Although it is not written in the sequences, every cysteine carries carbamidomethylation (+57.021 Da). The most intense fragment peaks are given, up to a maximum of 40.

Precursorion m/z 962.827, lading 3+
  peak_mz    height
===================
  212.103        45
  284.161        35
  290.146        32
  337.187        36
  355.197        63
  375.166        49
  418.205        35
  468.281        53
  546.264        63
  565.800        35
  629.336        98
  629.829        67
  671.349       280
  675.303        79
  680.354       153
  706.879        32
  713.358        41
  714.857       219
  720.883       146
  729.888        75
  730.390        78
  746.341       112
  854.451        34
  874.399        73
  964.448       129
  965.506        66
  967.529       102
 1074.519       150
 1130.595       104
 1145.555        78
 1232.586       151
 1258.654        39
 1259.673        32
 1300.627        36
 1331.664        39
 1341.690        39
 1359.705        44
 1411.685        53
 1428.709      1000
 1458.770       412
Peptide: GGSSLARPQLYQTVPVSAISQAEQQDR
Posterior probability: 99%
Modified residues: none; Formula: C122H200N38O43; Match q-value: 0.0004; Order taken from the database: G1-R7, P8-Q9, I19-S20, D26-R27
Annotation:
internal-PVS: 284.16
y2: 290.15
internal-PVSA: 355.20
y3: 418.21
internal-PVSAI: 468.28
y4: 546.26
b11++: 565.80
b7: 629.34
b12++: 629.83
b13-H2O++: 671.35
y5: 675.30
b13++: 680.35
y13++: 714.86
b14-H2O++: 720.88
b14++: 729.89
b14++ M+1: 730.39
y6: 746.34
b9: 854.45
y7: 874.40
b10: 967.53
y9: 1074.52
b11: 1130.60
y10: 1145.56
y11: 1232.59
b12: 1258.65
y12: 1331.66
b13-H2O: 1341.69
b13: 1359.71
y13-NH3: 1411.69
y13: 1428.71
b14: 1458.77

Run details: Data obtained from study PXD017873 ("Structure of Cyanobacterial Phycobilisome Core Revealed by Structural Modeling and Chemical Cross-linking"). The analysed material came from Synechocystis sp. PCC 6803 substr. GT-S. The sample: treatment: BS3 chemical cross-linking. The sample was digested using trypsin. The instrument used was Q Exactive HF.